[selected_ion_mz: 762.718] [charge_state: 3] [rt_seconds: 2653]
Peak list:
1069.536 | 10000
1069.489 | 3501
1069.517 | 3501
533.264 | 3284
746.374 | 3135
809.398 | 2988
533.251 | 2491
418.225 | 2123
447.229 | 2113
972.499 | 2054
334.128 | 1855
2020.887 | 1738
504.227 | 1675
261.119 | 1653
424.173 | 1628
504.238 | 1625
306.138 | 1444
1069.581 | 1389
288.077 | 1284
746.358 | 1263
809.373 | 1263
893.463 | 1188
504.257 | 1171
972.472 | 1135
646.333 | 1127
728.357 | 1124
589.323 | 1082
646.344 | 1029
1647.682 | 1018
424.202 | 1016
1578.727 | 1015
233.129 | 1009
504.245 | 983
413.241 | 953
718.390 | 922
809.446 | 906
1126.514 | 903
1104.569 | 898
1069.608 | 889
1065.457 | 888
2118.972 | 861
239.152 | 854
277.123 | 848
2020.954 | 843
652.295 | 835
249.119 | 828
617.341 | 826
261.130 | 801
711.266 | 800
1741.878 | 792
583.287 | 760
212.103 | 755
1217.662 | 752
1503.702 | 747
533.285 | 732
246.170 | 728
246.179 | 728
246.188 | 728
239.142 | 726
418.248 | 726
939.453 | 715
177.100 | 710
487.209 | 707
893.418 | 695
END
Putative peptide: not identified
Observed mass: 2285.132 Da

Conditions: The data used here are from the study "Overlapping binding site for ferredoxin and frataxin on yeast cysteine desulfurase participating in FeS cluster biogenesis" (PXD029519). The study's record names Escherichia coli and Saccharomyces cerevisiae. The sample: extract: in-gel trypsin digest. The enzyme used for digestion was trypsin. MS/MS acquired on TripleTOF 5600.